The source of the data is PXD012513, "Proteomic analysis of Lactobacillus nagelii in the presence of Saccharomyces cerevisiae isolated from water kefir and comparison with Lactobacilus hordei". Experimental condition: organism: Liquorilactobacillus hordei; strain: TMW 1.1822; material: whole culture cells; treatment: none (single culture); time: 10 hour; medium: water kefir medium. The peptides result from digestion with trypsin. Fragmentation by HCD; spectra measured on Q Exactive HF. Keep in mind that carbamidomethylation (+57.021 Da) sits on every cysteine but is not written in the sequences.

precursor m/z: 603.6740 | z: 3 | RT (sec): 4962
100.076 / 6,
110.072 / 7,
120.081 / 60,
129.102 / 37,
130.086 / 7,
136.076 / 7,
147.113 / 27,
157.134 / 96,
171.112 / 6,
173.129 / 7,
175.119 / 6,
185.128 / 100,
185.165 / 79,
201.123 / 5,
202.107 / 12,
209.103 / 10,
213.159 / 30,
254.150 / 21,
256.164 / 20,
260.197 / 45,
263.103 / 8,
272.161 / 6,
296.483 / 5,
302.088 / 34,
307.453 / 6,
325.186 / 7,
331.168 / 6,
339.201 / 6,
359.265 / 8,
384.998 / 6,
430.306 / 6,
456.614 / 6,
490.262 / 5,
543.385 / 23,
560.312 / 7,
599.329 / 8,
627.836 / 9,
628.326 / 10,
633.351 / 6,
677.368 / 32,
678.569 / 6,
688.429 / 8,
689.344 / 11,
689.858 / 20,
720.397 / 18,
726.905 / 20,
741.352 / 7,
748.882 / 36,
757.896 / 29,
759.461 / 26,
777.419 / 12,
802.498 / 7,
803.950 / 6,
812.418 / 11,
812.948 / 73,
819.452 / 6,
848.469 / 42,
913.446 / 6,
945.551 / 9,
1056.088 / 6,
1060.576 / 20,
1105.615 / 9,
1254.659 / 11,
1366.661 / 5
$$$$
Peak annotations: 147.113 (y1+ +K), 260.197 (y2+ +L), 359.265 (y3+ +V), 430.306 (y4+ +A), 543.385 (y5+ +L), 759.461 (y7+ +TD), 945.551 (y9+ +SV), 1060.576 (y10+ +D), 599.329 (y11++ +H), 1254.659 (y12+ +G), 627.836 (y12++), 677.368 (y13++ +V), 726.905 (y14++ +V), 777.419 (y15++ +T), 812.948 (y16++ +A), 848.469 (y17++ +A), 185.128 (b2+ +LA), 256.164 (b3+ +A), 129.102 (y1-H2O+), 130.086 (y1-NH3+), 803.950 (y16-H2O++), 339.201 (b4-H2O+), 157.134 (a2+), 171.112 (int AV), 173.129 (int TV-CO), 185.165 (int VL-CO), 201.123 (int TV), 213.159 (int VL), 254.150 (int ATV-H2O), 272.161 (int ATV), 110.072 (Imm-H)
First choice: LAATVVGHDSVTDLAVLK - near certain, 99%
Modifications: none
Elemental formula: C80H137N21O26
Calculated mass: 1808.0044 Da
Precursor error: -2.3 ppm
Matched intensity: 67%
Cleavages seen: 15 of 17
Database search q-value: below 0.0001
Source protein: Serine protease (BSQ49_00180, A0A3S6QRX4)
Protein positions: 167-184
Neutral mass: 1808.000 Da
Order not fixed by the main ion series: S10-V11, T12-D13